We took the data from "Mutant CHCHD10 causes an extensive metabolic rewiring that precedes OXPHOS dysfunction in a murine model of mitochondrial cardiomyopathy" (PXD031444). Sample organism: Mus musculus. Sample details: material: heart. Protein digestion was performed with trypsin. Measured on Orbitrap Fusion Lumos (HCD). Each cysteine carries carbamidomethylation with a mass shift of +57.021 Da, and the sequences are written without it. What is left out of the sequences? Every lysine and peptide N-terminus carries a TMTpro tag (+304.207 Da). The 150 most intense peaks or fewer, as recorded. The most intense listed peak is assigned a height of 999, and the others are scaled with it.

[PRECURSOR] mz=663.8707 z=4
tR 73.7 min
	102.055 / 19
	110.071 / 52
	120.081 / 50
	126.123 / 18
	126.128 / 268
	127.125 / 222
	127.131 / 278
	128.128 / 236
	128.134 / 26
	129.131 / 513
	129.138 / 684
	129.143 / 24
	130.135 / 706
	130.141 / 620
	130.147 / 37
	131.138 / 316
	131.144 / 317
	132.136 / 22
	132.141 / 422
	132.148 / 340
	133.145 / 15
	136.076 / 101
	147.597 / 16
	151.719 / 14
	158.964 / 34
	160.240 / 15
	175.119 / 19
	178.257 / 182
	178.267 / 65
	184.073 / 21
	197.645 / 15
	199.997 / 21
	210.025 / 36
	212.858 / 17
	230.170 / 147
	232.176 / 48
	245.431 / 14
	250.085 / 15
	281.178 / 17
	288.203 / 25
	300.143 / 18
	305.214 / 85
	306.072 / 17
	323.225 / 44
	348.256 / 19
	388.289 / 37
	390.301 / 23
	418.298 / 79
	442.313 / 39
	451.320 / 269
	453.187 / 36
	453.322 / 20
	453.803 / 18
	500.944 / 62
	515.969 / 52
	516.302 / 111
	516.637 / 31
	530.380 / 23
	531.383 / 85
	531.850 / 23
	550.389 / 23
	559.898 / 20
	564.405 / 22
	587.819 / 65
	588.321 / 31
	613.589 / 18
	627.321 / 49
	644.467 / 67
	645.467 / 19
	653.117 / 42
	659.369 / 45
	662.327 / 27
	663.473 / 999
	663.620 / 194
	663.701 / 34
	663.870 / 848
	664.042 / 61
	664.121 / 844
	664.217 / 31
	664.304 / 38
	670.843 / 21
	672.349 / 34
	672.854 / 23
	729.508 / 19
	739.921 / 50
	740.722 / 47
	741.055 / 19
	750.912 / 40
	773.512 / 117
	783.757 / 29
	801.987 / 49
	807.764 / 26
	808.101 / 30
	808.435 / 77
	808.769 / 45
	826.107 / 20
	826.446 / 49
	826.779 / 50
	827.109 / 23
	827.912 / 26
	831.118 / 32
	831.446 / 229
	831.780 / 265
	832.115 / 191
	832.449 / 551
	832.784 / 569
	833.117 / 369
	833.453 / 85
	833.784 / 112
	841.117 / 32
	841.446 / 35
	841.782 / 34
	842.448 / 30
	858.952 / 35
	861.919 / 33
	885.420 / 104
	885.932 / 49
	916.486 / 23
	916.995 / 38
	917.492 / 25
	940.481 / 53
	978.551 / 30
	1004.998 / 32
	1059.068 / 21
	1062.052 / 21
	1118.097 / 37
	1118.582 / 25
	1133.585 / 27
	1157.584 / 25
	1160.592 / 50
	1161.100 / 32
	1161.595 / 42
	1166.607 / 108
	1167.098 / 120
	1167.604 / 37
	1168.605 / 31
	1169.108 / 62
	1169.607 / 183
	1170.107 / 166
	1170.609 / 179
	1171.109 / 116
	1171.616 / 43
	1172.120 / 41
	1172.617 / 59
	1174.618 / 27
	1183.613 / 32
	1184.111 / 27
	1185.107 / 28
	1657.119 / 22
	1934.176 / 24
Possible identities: {"LLLEYTDTSYEDKK, carrying a sodium ion in place of a proton (+21.982 Da) at an undetermined site": "highly likely"}
Observed mass: 2651.454 Da
Matched peaks: 451.320 is y1+ | 442.313 is y2++ | 739.921 is y7++ | 808.435 is y8++ | 858.952 is y9++ | 940.481 is y10++ | 627.321 is y10+++ | 1004.998 is y11++ | 1118.097 is y13++ | 418.298 is b1+ | 531.383 is b2+ | 644.467 is b3+ | 773.512 is b4+ | 1174.618 is b7+ | 390.301 is a1+ | 659.369 is prec-H2O++++ | 663.870 is prec++++ | 102.055 is Imm-E | 136.076 is Imm-Y | 305.214 is tag ion | 126.123 is reporter | 126.128 is reporter | 127.125 is reporter | 127.131 is reporter | 128.128 is reporter | 128.134 is reporter | 129.131 is reporter | 129.138 is reporter | 129.143 is reporter | 130.135 is reporter | 130.141 is reporter | 130.147 is reporter | 131.138 is reporter | 131.144 is reporter | 132.136 is reporter | 132.141 is reporter | 132.148 is reporter | 133.145 is reporter | 645.467 is b3+ isotope | 664.121 is prec++++ isotope